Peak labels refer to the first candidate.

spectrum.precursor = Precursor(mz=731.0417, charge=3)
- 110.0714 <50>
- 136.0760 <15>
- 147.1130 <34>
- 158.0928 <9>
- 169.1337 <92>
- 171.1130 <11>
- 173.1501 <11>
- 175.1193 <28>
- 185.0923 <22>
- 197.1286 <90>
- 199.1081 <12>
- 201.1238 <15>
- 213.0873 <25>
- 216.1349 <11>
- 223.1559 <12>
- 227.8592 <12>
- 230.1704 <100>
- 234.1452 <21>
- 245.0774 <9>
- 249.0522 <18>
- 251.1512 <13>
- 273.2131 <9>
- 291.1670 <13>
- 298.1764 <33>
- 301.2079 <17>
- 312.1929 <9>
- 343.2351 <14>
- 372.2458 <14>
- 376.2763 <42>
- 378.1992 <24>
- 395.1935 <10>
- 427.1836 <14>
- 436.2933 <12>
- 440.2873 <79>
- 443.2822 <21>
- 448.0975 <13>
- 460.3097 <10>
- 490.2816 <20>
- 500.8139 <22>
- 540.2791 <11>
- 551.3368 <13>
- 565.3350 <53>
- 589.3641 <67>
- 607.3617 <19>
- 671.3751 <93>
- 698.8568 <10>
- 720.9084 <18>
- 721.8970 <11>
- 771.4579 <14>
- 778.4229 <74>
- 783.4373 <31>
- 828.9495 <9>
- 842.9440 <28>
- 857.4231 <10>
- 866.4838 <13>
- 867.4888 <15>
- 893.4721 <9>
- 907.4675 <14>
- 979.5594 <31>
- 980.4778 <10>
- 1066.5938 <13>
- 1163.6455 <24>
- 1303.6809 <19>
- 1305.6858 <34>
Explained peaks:
mz,ion
376.2763,y1
607.3617,y4
980.4778,y7
540.2791,y8 2+
771.4579,b6
223.1559,y2-H2O 2+
230.1704,whole tag
Candidate: AAAK[TMT6plex]AEEPDVDEESGSK[TMT6plex]
Confidence: leaning, 65%
Measured neutral mass: 2190.103 Da

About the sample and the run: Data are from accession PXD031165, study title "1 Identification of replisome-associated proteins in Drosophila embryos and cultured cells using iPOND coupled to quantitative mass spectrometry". Sample: Drosophila melanogaster. Digestion was done with trypsin. How were the ions fragmented? By HCD.